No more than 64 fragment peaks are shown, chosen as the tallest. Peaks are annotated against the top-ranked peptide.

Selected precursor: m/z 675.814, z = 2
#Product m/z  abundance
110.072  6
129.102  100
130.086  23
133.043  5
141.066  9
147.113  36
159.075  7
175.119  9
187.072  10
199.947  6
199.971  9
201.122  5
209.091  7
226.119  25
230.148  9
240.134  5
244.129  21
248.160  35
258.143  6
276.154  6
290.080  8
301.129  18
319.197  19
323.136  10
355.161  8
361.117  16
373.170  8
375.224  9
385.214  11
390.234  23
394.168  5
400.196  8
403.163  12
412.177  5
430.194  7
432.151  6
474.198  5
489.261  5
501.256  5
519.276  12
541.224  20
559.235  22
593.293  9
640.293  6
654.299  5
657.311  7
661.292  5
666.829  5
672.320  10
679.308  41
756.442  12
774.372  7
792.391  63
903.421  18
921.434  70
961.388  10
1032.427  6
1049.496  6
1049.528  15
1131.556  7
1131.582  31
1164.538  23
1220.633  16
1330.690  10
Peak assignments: y1 = 147.113; y2 = 248.160; y3 = 319.197; y4 = 390.234; y5 = 519.276; y6 = 679.308; y7 = 792.391; y8 = 921.434; y9 = 1049.528; y11++ = 640.293; b2 = 187.072; b4 = 430.194; b5 = 559.235; b6 = 672.320; b8 = 961.388; b9 = 1032.427; y1-H2O = 129.102; y1-NH3 = 130.086; y2-H2O = 230.148; y6-H2O = 661.292; y8-H2O = 903.421; b5-H2O = 541.224; a2 = 159.075; internal-KE-H2O = 240.134; internal-DK = 244.129; internal-KE = 258.143; internal-C[Carbamidomethyl]E = 290.080; internal-DKE-H2O = 355.161; internal-C[Carbamidomethyl]EA = 361.117; internal-DKE = 373.170; internal-ELC[Carbamidomethyl] = 403.163; internal-LC[Carbamidomethyl]EA = 474.198; immonium C(cam) = 133.043
Candidate: ADDKELC[Carbamidomethyl]EAATK
ID confidence: 0.99
PTMs: carbamidomethylation on C7; Calculated monoisotopic mass: 1349.6133 Da; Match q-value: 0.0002; Protein's organism: Apis mellifera; Residues whose order the peaks leave open: none

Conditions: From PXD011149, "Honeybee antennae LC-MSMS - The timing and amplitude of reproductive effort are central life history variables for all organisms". The biological material was derived from Apis mellifera. The proteins were cleaved with trypsin. Instrument of acquisition: Q Exactive.